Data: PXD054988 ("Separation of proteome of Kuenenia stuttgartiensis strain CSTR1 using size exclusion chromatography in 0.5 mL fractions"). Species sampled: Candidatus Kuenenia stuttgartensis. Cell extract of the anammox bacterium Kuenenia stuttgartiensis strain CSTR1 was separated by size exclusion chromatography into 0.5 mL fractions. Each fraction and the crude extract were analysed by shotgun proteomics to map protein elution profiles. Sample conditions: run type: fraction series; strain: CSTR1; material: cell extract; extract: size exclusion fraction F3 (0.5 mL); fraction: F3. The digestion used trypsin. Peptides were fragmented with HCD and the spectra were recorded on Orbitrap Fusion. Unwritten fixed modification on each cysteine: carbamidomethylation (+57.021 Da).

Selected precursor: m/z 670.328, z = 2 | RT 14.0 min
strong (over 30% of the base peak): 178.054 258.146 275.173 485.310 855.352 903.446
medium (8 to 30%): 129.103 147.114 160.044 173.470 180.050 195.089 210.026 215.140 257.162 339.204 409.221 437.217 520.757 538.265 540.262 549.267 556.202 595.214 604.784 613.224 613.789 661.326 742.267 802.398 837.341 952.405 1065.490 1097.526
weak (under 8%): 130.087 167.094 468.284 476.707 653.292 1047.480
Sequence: IEGHTDSDPIQK
Probability correct: 99%
Calculated monoisotopic mass: 1338.6416 Da
Intensity explained: 79%
Bond coverage: 10 of 11
Neutral mass: 1338.641 Da
Order taken from the database: S7-D8
Peak identities:
129.103 → y1-H2O
130.087 → y1-NH3
147.114 → y1
167.094 → int(GH-CO)
195.089 → int(GH)
215.140 → a2
257.162 → y2-H2O
258.146 → y2-NH3
275.173 → y2
339.204 → int(PIQ)
409.221 → a4
437.217 → b4
468.284 → y4-NH3
476.707 → b9++
485.310 → y4
520.757 → y9++
538.265 → b5
540.262 → y10-H2O++
549.267 → y10++
604.784 → y11-H2O++
613.789 → y11++
653.292 → b6
661.326 → precursor-H2O++
802.398 → y7
837.341 → b8-H2O
855.352 → b8
903.446 → y8
952.405 → b9
1047.480 → b10-H2O
1065.490 → b10
1097.526 → y10